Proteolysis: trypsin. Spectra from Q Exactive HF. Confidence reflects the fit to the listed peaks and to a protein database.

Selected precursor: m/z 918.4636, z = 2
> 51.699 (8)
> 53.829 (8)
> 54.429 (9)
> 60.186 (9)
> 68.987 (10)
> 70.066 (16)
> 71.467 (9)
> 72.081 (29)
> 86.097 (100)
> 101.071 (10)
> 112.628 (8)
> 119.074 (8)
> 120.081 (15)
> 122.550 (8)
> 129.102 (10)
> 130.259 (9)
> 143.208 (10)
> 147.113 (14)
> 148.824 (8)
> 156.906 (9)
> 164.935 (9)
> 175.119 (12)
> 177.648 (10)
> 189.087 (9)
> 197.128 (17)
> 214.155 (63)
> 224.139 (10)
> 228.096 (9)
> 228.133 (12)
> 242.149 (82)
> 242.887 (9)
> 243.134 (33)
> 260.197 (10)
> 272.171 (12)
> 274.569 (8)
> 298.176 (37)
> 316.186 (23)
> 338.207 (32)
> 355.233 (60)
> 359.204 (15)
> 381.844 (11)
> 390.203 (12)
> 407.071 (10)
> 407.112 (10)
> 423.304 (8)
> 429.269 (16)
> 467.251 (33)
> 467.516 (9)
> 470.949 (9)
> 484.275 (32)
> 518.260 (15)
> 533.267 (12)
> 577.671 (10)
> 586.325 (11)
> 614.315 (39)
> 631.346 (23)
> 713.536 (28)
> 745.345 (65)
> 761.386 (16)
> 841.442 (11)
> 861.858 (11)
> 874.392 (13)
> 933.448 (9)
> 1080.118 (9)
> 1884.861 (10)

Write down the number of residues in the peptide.
It has 15 residues.

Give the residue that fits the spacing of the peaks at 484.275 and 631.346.
For a gap of 147.071, the match is phenylalanine (F), with residue mass 147.068.

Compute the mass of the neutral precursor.
By the relation M = (m/z − 1.00728) × 2, M is 1834.913 Da.

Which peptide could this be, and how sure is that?
1. QLLEFFIAEPDEQTR	99%

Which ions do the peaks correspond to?
- 175.119: y1
- 533.267: y4
- 745.345: y6
- 874.392: y7
- 242.149: b2
- 355.233: b3
- 484.275: b4
- 631.346: b5
- 224.139: b2-H2O
- 338.207: b3-NH3
- 467.251: b4-NH3
- 614.315: b5-NH3
- 761.386: b6-NH3
- 101.071: a1
- 214.155: a2
- 243.134: internal LE
- 390.203: internal LEF
- 70.066: immonium P
- 86.097: immonium L/I
- 120.081: immonium F

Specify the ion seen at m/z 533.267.
For m/z 533.267, the assignment is y4: the last 4 residues (EQTR), charge 1+.

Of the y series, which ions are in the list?
y1, y4, y6 and y7.

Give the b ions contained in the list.
b2, b3, b4 and b5.

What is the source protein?
GST N-terminal domain-containing protein (CNAG_00139, J9VG04), residues 166 to 180.